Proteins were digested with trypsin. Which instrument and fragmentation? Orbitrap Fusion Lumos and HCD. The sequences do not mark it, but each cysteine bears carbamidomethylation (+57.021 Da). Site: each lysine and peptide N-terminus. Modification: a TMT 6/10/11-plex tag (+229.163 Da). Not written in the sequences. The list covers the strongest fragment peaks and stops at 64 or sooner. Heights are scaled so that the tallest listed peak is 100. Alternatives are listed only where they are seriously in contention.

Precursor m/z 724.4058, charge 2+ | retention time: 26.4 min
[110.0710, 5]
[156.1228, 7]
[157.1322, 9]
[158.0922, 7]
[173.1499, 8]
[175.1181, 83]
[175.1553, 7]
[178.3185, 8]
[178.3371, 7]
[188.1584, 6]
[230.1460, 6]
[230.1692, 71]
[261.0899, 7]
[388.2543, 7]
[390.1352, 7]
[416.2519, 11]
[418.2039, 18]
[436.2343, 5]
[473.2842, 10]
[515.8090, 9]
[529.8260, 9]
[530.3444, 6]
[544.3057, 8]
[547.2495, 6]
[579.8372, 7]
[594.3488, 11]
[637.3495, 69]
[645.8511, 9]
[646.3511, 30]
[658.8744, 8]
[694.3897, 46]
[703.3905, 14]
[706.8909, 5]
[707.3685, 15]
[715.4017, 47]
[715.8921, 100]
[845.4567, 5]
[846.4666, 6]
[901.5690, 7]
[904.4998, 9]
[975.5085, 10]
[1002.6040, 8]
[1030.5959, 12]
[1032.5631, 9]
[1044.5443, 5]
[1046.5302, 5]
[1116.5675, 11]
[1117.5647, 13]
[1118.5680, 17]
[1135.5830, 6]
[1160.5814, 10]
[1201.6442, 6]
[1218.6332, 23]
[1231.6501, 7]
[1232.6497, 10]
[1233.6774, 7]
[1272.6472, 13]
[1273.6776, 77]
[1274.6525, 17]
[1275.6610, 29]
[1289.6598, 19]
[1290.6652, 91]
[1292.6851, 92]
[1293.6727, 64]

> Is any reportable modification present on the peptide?
No, nothing to report.

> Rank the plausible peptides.
WQKEQDR
Confidence in the match: confident, 99%

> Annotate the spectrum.
- 715.89: p-NH3++
- 175.12: y1
- 1273.68: b6
- 230.17: cleaved tag
- 637.35: b6++
- 715.40: p-H2O++
- 418.20: y3
- 1030.60: b4
- 416.25: b1
- 515.81: b4++
- 1032.56: y6
- 904.50: y5
- 544.31: b2
- 901.57: b3
- 158.09: y1-NH3
- 388.25: a1
- 579.84: b5++
- 547.25: y4

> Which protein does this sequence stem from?
LIM domain only protein 7 (LMO7, Q8WWI1), residues 1237 to 1243.

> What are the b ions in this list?
b1, b2, b3, b4, b5 and b6.

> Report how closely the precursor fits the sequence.
That is an error of -1.0 ppm, since the calculated m/z is 724.4065.

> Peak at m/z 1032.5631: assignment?
The peak at m/z 1032.5631 comes from y6, that is, the last 6 residues (QKEQDR), charge 1+.